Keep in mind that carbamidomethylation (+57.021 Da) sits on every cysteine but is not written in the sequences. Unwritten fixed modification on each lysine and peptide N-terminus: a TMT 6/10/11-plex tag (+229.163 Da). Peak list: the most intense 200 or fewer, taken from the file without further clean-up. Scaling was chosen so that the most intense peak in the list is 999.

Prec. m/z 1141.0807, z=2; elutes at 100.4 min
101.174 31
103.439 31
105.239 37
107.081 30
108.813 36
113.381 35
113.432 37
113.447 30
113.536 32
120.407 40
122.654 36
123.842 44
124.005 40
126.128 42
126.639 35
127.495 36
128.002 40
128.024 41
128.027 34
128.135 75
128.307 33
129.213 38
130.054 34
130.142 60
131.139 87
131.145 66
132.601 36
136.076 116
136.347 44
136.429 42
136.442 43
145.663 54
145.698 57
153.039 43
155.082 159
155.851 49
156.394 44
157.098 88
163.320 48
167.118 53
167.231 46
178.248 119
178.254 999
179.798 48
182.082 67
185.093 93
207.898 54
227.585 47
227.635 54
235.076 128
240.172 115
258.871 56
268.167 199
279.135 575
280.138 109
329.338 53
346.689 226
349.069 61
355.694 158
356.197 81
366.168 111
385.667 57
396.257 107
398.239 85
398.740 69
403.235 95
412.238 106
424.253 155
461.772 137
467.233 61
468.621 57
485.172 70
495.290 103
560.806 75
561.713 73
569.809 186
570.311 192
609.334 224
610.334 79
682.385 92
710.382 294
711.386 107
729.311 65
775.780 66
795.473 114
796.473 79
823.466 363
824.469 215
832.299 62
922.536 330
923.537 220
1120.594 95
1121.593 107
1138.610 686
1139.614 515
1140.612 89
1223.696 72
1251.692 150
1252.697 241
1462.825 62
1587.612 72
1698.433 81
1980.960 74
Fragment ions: {"1138.610": "b9", "279.135": "y2", "1139.614": "b9 iso1", "823.466": "b6", "922.536": "b7", "710.382": "b5", "609.334": "b4", "923.537": "b7 iso1", "824.469": "b6 iso1", "268.167": "int. LPG", "570.311": "b9^2 iso1", "569.809": "b9^2", "155.082": "int. PG", "424.253": "b2", "1251.692": "b10", "235.076": "int. SM[Oxidation]", "136.076": "imm. Y", "795.473": "a6", "366.168": "y3", "280.138": "y2 iso1", "711.386": "b5 iso1", "396.257": "a2", "1121.593": "b9-NH3", "495.290": "b3", "1120.594": "b9-H2O", "185.093": "int. SP", "682.385": "a5", "1140.612": "b9 iso2", "157.098": "int. SP-CO", "131.139": "tag reporter", "796.473": "a6 iso1", "610.334": "b4 iso1", "560.806": "b9-H2O^2", "128.135": "tag reporter", "1223.696": "a10", "485.172": "int. YSM[Oxidation]S", "182.082": "y1", "131.145": "tag reporter", "130.142": "tag reporter", "126.128": "tag reporter"}
Proposed peptide: GHANTLVTDLPGIYSM[Oxidation]SPY - 65%; alternatively GHANTLVTDLP[Oxidation]GIYSMSPY - 35%
The peaks do not settle the modification site.
Protein's organism: Desulfitobacterium hafniense

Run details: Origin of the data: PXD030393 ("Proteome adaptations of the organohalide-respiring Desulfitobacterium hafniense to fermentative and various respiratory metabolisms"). The sample material stems from Desulfitobacterium hafniense DCB-2. Sample details: strain: DCB-2; material: cells; extract: OFF-Gel peptide fraction; fraction: 04. The proteins had been digested by trypsin. Note that the data were acquired on Orbitrap Fusion Lumos with HCD fragmentation.